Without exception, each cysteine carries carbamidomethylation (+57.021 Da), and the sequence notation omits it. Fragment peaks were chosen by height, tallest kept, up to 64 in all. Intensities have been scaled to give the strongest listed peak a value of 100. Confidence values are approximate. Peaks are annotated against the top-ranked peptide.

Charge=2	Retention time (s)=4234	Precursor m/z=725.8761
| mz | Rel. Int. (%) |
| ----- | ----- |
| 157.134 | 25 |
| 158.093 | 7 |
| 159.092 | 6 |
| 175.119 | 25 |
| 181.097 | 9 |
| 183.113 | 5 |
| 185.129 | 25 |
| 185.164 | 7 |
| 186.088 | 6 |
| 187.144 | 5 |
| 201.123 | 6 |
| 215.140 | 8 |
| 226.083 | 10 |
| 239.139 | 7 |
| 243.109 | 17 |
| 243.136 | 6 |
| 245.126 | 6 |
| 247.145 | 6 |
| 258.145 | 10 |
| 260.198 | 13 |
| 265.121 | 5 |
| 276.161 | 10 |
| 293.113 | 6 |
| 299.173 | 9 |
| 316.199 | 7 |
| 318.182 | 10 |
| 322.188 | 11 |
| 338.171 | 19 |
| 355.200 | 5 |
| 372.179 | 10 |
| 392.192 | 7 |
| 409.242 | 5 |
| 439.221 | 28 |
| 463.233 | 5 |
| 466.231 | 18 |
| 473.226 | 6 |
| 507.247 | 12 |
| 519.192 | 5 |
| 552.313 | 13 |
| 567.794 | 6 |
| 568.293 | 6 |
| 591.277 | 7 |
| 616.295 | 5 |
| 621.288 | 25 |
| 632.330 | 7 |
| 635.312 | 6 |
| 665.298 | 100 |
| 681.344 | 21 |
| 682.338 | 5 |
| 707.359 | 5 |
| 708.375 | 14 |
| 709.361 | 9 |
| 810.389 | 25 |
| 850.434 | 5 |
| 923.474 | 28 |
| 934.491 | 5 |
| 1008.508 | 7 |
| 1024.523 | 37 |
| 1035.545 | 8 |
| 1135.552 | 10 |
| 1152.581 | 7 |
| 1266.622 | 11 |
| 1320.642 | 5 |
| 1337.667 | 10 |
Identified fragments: 157.13 a2+ | 185.13 b2+ | 258.15 y2-H2O+ | 299.17 b3+ | 372.18 int(LEE) | 439.22 y3+ | 473.23 int(TLEE) | 567.79 y9-H2O++ | 568.29 y9-H2O++ M+1 | 681.34 y5+ | 810.39 y6+ | 923.47 y7+ | 1024.52 y8+ | 1135.55 y9-NH3+ | 1152.58 y9+ | 1266.62 y10+ | 1320.64 y11-NH3+ | 1337.67 y11+
First choice: IANQTLEEIYEK
P(correct): 99%
PTMs: none; Calculated monoisotopic mass: 1449.7351 Da; Share of listed intensity explained: 36%; Protein: Presequence protease, mitochondrial (A0A8R2R3P3); Residues: 406-417; Species: Bombyx mori; Residues the ladder does not order: E8-I9, Y10-K12

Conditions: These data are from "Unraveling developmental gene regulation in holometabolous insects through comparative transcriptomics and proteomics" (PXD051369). Organism of origin: Bombyx mori. Experimental condition: material: whole animal; time: pupa, day 3 post-pupation; stage: pupa. The digestion used trypsin. For these measurements the instrument was Orbitrap Exploris 480 and fragmentation was done by HCD.